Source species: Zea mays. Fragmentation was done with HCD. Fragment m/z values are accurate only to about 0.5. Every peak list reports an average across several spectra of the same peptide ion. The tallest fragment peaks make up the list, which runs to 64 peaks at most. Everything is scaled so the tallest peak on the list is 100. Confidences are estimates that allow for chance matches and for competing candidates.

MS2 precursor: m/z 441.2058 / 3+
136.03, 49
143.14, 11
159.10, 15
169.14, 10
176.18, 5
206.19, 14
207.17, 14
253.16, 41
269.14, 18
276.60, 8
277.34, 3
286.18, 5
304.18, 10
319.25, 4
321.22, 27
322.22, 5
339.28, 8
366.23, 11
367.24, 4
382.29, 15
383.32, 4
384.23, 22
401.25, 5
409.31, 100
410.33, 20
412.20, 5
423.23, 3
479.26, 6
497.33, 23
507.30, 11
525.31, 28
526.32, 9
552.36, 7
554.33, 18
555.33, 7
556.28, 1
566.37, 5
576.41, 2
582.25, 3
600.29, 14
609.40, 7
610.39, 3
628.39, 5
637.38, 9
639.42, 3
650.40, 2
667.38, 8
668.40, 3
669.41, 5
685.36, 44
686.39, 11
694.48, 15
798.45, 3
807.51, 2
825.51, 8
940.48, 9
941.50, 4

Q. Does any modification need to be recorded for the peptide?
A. No, there is none to report.

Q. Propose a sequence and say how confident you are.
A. LMHDMGLDAYR
Match confidence: 99%

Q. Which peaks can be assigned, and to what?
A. 136.03 imm(Y) | 319.25 y5^2+ | 321.22 y2-NH3 | 382.29 b3 | 383.32 b3 iso1 | 409.31 y3 | 410.33 y3 iso1 | 479.26 b4-H2O | 497.33 b4 | 507.30 y4-NH3 | 628.39 b5 | 637.38 y5 | 667.38 b6-H2O | 668.40 b6-H2O iso1 | 685.36 b6 | 686.39 b6 iso1 | 694.48 y6 | 798.45 b7 | 825.51 y7 | 940.48 y8 | 941.50 y8 iso1

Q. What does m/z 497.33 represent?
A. The peak at m/z 497.33 comes from b4, that is, the first 4 residues (LMHD), charge 1+.